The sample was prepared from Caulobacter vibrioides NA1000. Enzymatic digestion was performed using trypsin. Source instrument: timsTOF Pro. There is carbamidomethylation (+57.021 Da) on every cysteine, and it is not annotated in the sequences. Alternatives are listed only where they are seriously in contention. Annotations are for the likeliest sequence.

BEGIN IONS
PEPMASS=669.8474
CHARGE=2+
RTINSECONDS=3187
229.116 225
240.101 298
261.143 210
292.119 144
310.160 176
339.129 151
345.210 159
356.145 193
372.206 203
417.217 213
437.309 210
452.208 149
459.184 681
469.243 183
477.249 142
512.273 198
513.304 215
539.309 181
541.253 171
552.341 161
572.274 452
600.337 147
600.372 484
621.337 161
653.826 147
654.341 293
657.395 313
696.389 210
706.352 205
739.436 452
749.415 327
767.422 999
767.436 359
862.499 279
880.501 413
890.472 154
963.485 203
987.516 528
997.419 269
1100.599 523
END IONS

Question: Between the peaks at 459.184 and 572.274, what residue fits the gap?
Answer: With a residue mass of 113.084, leucine or isoleucine (L/I) matches the gap of 113.090.

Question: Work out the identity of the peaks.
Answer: y4 at 459.184 | y5 at 572.274 | b2 at 229.116 | b6 at 541.253 | b7 at 654.341 | b8 at 767.436 | b9 at 880.501 | b11 at 1100.599 | b8-H2O at 749.415 | b9-H2O at 862.499 | internal-PLLL at 437.309 | internal-PLLLY at 600.372 | internal-PLLLYG at 657.395

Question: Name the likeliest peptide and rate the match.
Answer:
1. LDGSAPLLLYGYG - 99%

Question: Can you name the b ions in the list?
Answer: b2, b6, b7, b8, b9 and b11.

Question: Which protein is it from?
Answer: Protease II PtrB (ptrB, A0A0H3C724), residues 487 to 499.

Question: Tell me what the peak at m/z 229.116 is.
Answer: m/z 229.116: b2, the first 2 residues (LD), charge 1+.